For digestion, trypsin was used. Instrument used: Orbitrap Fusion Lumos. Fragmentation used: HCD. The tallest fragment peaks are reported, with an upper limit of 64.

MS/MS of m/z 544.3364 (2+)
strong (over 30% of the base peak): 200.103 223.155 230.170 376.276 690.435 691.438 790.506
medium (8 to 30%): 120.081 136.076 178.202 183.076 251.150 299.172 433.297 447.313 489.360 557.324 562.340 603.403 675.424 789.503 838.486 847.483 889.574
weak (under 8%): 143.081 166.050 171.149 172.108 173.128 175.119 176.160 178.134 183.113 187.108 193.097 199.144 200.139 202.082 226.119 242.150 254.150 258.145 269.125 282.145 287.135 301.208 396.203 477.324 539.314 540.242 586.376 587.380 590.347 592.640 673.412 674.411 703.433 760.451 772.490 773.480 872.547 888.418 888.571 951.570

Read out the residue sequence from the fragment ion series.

In neutral form, the 2+ precursor at m/z 544.3364 has a mass of 1086.658 Da.

Here is the y series, read from the C-terminus and starting from water plus a proton (19.018):
y1 376.276: +357.258 = K(+229.16)
y2 489.360: +113.084 = L/I
y3 603.403: +114.043 = N
y4 690.435: +87.032 = S
y5 789.503: +99.068 = V
y6 888.571: +99.068 = V
Interval from the last y ion to the full peptide (MH+): 199.09 = a gap that could be A + Q

b series, N-terminal residue first, counted from a proton (1.007):
b2 200.103: +199.096 = a gap that could be A + Q
b3 299.172: +99.069 = V

What the steps support is <gap 199.096>VVSNLK(+229.16); they leave the rest open. Any L could be I.

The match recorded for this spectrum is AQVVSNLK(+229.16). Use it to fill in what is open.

199.096 Da is AQ, whose residues add up to 199.096.
Calculated mass 1086.660 Da; observed 1086.658 Da.

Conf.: 99%
Ion assignments: a2 at 172.108, b2-NH3 at 183.076, b2 at 200.103, whole tag at 230.170, b3-NH3 at 282.145, b3 at 299.172, y1 at 376.276, y2 at 489.360, y3-NH3 at 586.376, y3 at 603.403, y4-NH3 at 673.412, y4 at 690.435, y5 at 789.503, y6 at 888.571